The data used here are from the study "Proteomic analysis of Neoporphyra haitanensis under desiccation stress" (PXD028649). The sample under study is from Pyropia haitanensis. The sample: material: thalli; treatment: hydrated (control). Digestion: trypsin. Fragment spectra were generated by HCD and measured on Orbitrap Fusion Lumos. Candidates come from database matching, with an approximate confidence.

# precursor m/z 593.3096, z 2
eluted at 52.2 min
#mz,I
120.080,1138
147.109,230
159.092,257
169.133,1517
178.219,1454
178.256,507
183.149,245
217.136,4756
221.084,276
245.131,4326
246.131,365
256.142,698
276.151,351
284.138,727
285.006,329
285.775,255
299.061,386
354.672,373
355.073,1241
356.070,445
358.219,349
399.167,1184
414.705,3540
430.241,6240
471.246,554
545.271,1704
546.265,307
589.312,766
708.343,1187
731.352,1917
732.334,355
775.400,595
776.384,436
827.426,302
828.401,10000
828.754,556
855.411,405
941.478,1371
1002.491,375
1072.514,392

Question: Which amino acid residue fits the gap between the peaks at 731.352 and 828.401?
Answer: The gap is 97.049, which matches proline (P), residue mass 97.053.

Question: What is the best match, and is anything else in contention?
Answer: IMLPWDPTGR (99%)

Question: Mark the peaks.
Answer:
159.092 → Imm-W
217.136 → a2
245.131 → b2
284.138 → internal PW
358.219 → b3
399.167 → internal PWD
414.705 → y7^2+
430.241 → y4
471.246 → y8^2+
545.271 → y5
731.352 → y6
828.401 → y7
941.478 → y8
1072.514 → y9

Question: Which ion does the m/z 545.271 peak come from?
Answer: m/z 545.271 is assigned as y5, that is, the last 5 residues (DPTGR), charge 1+.